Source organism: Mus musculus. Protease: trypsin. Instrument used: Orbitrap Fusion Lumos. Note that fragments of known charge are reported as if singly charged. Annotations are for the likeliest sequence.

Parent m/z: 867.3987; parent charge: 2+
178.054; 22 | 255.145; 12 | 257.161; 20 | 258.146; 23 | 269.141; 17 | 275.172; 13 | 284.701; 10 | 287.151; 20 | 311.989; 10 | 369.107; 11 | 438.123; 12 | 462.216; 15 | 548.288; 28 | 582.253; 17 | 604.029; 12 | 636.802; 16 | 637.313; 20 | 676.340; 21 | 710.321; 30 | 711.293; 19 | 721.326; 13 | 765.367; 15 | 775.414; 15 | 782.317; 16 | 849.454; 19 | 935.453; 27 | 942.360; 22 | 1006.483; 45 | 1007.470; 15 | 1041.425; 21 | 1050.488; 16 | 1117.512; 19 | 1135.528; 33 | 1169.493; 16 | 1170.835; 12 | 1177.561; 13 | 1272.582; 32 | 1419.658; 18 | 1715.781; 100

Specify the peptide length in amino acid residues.
13 residues.

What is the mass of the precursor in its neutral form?
The value is 1732.783 Da, the product of (m/z − 1.00728) and 2.

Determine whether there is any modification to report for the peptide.
Yes. Reportable: carbamidomethylation on C7 and carbamidomethylation on C10.

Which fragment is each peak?
257.161 → y2-H2O
258.146 → y2-NH3
275.172 → y2
287.151 → a2
462.216 → b3
548.288 → y4
582.253 → b4-NH3
636.802 → y10++
676.340 → y5
710.321 → y11++
711.293 → b5-NH3
775.414 → y6
782.317 → b6-NH3
935.453 → y7
942.360 → b7-NH3
1006.483 → y8
1041.425 → b8-NH3
1117.512 → y9-H2O
1135.528 → y9
1169.493 → b9-NH3
1272.582 → y10
1419.658 → y11

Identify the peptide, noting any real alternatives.
QWFHEAC[Carbamidomethyl]VQC[Carbamidomethyl]LQK - 99%

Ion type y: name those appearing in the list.
y2, y4, y5, y6, y7, y8, y9, y10 and y11.

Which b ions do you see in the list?
b3.

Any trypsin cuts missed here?
It has none.

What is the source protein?
Metal-response element-binding transcription factor 2 (Mtf2, Q02395), residues 224 to 236.